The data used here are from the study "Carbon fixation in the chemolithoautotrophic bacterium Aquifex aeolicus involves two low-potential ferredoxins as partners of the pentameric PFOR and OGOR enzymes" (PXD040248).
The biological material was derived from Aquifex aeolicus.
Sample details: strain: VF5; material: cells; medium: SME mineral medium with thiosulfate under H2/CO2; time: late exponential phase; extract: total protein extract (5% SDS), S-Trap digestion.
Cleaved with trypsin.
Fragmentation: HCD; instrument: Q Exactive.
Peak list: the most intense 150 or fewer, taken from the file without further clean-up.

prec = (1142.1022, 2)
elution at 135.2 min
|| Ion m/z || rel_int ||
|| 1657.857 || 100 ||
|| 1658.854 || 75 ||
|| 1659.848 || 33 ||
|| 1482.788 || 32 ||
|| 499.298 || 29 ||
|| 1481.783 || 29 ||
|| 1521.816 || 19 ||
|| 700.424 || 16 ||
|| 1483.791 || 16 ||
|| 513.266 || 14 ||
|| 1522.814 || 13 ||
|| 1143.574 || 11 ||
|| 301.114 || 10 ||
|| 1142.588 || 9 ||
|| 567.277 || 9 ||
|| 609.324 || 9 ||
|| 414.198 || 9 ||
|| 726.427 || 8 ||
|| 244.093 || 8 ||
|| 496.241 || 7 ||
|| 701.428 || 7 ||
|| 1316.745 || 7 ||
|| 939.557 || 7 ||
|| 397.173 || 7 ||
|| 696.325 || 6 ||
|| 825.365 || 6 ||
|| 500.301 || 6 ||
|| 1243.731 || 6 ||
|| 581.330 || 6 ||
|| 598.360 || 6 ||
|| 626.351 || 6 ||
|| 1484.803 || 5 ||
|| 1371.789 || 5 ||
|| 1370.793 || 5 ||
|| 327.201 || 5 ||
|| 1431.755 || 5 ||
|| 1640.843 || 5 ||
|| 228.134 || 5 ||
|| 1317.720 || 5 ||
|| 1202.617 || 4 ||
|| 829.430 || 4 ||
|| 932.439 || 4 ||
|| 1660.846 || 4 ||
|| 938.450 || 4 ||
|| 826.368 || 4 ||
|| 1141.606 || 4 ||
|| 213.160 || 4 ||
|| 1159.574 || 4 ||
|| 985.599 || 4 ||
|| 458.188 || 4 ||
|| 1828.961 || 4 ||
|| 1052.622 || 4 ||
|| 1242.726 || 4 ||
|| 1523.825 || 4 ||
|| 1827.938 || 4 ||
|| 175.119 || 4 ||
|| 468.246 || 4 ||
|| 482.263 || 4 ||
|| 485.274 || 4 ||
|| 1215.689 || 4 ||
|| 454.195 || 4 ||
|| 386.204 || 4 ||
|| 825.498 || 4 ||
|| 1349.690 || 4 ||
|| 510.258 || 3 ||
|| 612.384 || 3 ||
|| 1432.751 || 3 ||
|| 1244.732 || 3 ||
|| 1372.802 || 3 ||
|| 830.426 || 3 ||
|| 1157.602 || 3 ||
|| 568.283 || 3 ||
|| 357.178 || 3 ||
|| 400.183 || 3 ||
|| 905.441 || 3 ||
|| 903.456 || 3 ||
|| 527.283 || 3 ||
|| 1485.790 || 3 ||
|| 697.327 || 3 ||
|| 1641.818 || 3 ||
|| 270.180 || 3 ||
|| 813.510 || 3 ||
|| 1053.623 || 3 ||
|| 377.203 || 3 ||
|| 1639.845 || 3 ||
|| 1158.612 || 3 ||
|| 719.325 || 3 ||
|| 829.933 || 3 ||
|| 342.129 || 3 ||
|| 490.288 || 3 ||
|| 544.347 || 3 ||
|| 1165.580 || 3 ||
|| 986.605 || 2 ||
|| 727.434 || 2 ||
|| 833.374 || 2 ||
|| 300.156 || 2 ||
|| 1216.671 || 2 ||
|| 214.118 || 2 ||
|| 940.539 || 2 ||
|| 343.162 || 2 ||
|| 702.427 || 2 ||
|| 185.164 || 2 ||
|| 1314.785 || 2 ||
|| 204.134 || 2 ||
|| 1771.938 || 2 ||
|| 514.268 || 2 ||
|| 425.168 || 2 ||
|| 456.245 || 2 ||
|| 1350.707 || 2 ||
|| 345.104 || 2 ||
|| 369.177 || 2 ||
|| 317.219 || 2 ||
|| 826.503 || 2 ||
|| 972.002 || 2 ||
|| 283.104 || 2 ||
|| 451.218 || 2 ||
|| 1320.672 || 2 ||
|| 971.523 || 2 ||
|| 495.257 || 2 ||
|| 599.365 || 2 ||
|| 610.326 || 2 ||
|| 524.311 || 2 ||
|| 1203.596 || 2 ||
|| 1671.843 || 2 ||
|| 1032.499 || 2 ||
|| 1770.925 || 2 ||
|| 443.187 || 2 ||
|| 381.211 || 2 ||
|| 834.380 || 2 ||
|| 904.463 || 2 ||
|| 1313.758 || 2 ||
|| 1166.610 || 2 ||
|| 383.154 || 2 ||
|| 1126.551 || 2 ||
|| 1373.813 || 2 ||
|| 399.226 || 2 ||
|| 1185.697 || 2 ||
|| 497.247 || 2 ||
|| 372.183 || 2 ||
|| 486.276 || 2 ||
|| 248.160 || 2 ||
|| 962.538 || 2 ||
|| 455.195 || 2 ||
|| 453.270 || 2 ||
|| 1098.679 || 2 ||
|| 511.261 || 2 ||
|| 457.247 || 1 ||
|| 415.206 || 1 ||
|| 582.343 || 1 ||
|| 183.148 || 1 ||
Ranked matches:
1) VLNEGIPEDTYLNVNIPNLR: 0.99
Molecular formula: C101H163N27O33 | Bonds covered: 14 of 19 | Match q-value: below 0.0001 | Source protein: 5'-nucleotidase SurE (surE, O67004) | Position in protein: 149-168 | Observed mass: 2282.190 Da
Interpreted peaks:
y14: 1657.857
y14 isotope: 1658.854
y14 2nd isotope: 1659.848
y4: 499.298
b5: 513.266
internal-NEG: 301.114
b6-NH3: 609.324
internal-LNEG: 414.198
y6: 726.427
internal-NE: 244.093
b5-NH3: 496.241
y11: 1316.745
y4 isotope: 500.301
a6: 598.360
b6: 626.351
b3: 327.201
y12: 1431.755
y14-NH3: 1640.843
internal-LN: 228.134
y14^2: 829.430
y14 3rd isotope: 1660.846
b2: 213.160
y9: 1052.622
y16: 1827.938
y1: 175.119
a5: 485.274
y10: 1215.689
y7: 825.498
y5: 612.384
y12 isotope: 1432.751
internal-LNE: 357.178
y9 isotope: 1053.623
y14-H2O: 1639.845
internal-PEDTYL: 719.325
y14^2 isotope: 829.933
internal-PED: 342.129
y6 isotope: 727.434
internal-EGI: 300.156
internal-NV: 214.118
a2: 185.164
y15 isotope: 1771.938
b5 isotope: 514.268
b4: 456.245
y7 isotope: 826.503
internal-NEG-H2O: 283.104
b5-H2O: 495.257
a6 isotope: 599.365
b6-NH3 isotope: 610.326
b15: 1671.843
y15: 1770.925
b5-NH3 isotope: 497.247
a5 isotope: 486.276